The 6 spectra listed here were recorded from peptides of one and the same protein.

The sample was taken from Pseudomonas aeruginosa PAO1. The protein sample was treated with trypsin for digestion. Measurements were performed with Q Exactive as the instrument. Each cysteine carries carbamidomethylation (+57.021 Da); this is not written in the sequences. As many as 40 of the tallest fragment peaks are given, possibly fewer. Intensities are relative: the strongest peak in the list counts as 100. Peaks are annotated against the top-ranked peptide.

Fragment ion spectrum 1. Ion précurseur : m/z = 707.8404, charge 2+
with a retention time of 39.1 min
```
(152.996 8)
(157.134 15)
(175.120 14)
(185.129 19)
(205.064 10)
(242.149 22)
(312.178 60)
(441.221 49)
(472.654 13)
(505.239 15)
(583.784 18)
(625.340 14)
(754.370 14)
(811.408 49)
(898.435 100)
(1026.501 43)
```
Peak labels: 175.12: y1 +R; 312.18: y2 +H; 441.22: y3 +E; 625.34: y5 +AI; 811.41: y7 +GE; 898.44: y8 +S; 1026.50: y9 +Q; 185.13: b2 +AL; 242.15: b3 +G; 505.24: y9-NH3++; 157.13: a2; 205.06: GM[Oxidation] internal
Interpretation: ALGM[Oxidation]QSGEAIEHR
Assignment confidence: very high
Also possible: -

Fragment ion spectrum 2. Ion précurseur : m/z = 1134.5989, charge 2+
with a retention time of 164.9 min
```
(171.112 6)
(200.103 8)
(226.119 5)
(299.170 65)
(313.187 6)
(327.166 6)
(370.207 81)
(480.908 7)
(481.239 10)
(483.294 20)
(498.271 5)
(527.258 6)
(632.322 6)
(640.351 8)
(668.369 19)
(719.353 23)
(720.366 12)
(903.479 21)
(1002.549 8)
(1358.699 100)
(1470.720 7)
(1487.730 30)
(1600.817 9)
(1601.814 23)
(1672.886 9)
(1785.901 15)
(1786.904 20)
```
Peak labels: 632.32: y5; 719.35: y6 +S; 903.48: y8 +AL; 1002.55: y9 +V; 1358.70: y12 +PQM; 1487.73: y13 +E; 1600.82: y14 +L; 1785.90: y16 +NA; 171.11: b2 +AV; 299.17: b3 +Q; 370.21: b4 +A; 483.29: b5 +I; 668.37: b7 +NA; 1470.72: y13-NH3; 200.10: QA internal; 226.12: PQ internal; 313.19: QAI internal; 1786.90: y16 isotope
Interpretation: AVQAINALEPQMVALSDEQLK
Assignment confidence: very high
Also possible: -

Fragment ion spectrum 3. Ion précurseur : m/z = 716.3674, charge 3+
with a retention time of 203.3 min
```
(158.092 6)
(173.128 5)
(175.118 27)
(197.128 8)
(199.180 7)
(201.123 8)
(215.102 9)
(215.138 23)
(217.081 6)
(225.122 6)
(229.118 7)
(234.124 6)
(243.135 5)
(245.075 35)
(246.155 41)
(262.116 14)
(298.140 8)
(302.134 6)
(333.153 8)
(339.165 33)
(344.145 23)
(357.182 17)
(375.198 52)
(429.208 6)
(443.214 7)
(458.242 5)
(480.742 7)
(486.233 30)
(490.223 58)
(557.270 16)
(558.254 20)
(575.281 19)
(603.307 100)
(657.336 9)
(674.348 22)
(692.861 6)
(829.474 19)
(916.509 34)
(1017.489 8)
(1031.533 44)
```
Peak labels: 175.12: y1 +R; 246.16: y2 +A; 375.20: y3 +E; 490.22: y4 +D; 603.31: y5 +I; 829.47: y7 +IL; 916.51: y8 +S; 1031.53: y9 +D; 243.14: b2 +EL; 575.28: b5 +NFA; 674.35: b6 +V; 1017.49: b9 +VDE; 158.09: y1-NH3; 225.12: b2-H2O; 339.17: b3-H2O; 486.23: b4-H2O; 557.27: b5-H2O; 558.25: b5-NH3; 215.14: a2; 173.13: SI-CO internal; 201.12: SI internal; 215.10: VD internal; 217.08: DE-CO internal; 229.12: EV internal; 234.12: NF-CO internal; 245.08: DE internal; 262.12: NF internal; 302.13: VDS internal; 333.15: NFA internal; 344.15: VDE internal; 443.21: VVDE internal
Interpretation: ELNFAVVDEVDSILIDEAR
Assignment confidence: very high
Also possible: -

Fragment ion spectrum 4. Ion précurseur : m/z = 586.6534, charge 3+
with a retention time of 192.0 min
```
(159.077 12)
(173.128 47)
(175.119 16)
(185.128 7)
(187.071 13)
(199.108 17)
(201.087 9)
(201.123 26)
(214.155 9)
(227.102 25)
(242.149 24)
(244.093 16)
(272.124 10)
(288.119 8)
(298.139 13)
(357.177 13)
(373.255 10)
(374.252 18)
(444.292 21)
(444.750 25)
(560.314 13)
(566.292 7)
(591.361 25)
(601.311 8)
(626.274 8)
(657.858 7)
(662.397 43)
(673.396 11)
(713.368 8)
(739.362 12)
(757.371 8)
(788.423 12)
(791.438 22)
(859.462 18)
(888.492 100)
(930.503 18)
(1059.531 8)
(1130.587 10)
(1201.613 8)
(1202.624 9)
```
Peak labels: 175.12: y1 +R; 373.26: y3 +VV; 444.29: y4 +A; 591.36: y5 +F; 662.40: y6 +A; 791.44: y7 +E; 888.49: y8 +P; 444.75: y8++; 187.07: b2 +GE; 288.12: b3 +T; 757.37: b7; 626.27: b6-H2O; 739.36: b7-H2O; 159.08: a2; 199.11: PE-CO internal; 201.09: EA internal; 214.16: QL-CO internal; 227.10: PE internal; 242.15: QL internal; 244.09: DQ internal; 298.14: PEA internal; 357.18: LDQ internal
Interpretation: GETLDQLLPEAFAVVR
Assignment confidence: very high
Also possible: -
Probably mixed in: SLLQLAAEAADLADKAR (3+), giving 201.12: b2; 374.25: y3; 560.31: y5; 673.40: y6; 788.42: y7; 859.46: y8; 930.50: y9; 1201.61: y12

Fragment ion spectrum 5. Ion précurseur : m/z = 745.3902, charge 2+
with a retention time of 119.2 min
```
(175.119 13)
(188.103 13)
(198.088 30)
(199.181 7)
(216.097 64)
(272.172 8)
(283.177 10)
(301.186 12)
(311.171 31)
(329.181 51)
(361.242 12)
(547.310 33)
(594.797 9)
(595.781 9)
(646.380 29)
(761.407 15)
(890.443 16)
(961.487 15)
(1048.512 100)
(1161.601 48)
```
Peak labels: 361.24: y3 +TIK; 547.31: y5 +GE; 646.38: y6 +V; 761.41: y7 +D; 890.44: y8 +E; 961.49: y9 +A; 1048.51: y10 +S; 1161.60: y11 +L; 216.10: b2 +NT; 329.18: b3 +L; 198.09: b2-H2O; 311.17: b3-H2O; 188.10: a2; 301.19: a3
Interpretation: NTLLSAEDVGETIK
Assignment confidence: very high
Also possible: -

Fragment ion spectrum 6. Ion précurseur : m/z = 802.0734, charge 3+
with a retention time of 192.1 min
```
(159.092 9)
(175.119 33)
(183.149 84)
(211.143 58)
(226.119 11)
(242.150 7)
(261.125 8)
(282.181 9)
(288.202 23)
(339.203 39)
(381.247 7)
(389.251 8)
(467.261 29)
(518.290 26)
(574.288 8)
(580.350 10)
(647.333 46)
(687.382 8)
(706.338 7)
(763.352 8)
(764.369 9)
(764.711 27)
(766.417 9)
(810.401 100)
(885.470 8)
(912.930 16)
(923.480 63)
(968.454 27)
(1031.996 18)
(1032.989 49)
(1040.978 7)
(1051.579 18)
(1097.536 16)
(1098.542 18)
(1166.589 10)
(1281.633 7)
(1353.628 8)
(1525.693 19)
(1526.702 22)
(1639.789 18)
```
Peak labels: 175.12: y1 +R; 288.20: y2 +L; 389.25: y3 +T; 518.29: y4 +E; 647.33: y5 +E; 810.40: y6 +Y; 923.48: y7 +L; 1051.58: y8 +K; 1166.59: y9 +D; 1281.63: y10 +D; 1525.69: y12 +DE; 763.35: y12++; 912.93: y14++ +WL; 1040.98: y16++ +QQ; 1097.54: y17++ +I; 211.14: b2 +LP; 580.35: b5 +IQQ; 766.42: b6 +W; 1353.63: b11; 968.45: y15-NH3++; 1032.00: y16-H2O++; 183.15: a2; 242.15: IQ internal; 339.20: PIQ internal; 467.26: PIQQ internal; 159.09: imm(W); 1526.70: y12 isotope
Interpretation: LPIQQWLDEDDKLYEETLR
Assignment confidence: very high
Also possible: -

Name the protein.
Protein translocase subunit SecA (secA, Q9LCT3).

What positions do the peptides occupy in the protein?
AVQAINALEPQMVALSDEQLK (24-44), GETLDQLLPEAFAVVR (57-72), ELNFAVVDEVDSILIDEAR (202-220), ALGMQSGEAIEHR (609-621), NTLLSAEDVGETIK (664-677), LPIQQWLDEDDKLYEETLR (718-736).

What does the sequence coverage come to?
102 of 916 residues, which is 11%.